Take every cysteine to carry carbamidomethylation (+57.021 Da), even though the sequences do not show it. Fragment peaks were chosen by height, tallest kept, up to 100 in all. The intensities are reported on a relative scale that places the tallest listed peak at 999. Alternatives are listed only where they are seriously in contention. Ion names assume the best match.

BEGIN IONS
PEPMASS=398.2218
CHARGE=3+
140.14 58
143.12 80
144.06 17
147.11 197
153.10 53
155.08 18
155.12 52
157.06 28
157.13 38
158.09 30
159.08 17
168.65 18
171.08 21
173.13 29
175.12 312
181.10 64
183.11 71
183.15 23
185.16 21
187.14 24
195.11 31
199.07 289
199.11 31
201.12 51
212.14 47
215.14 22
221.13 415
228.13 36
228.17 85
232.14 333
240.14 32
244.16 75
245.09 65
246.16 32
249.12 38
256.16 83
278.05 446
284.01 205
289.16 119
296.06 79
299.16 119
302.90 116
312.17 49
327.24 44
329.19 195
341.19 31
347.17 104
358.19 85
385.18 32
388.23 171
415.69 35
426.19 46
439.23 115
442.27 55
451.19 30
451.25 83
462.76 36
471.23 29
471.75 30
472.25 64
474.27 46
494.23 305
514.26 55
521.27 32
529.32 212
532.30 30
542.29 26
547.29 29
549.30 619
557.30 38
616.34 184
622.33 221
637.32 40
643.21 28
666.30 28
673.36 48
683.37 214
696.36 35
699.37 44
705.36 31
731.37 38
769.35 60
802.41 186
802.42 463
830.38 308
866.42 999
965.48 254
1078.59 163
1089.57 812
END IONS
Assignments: y1 +R (175.12) | y2 +G (232.14) | y3 +N(deam) (347.17) | y4 +F (494.23) | y5 +K (622.33) | y6++ +M(ox) (385.18) | y7 +P (866.42) | y8 +V (965.48) | y9++ +K (547.29) | b2 +VK (228.17) | b3 +V (327.24) | y1-NH3 (158.09) | y6-CH4SO (705.36) | y7-CH4SO (802.42) | b3-H2O++ (155.12) | b8-H2O++ (472.25)
Candidate peptides:
1) VKVPM(ox)KFN(deam)GR (high)
Elemental formula: C53H89N15O14S
Calculated monoisotopic mass: 1191.6434 Da
Precursor error: +0.1 ppm
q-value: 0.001
Source protein: Laminin subunit alpha-5 (LAMA5, O15230)
Position in protein: 2733-2742
Protein's organism: Homo sapiens
Residues whose order the peaks leave open: none

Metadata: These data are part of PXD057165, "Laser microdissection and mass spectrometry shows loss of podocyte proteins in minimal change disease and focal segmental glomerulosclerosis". The specimen is from Homo sapiens. The proteins underwent trypsin digestion. MS instrument: Q Exactive.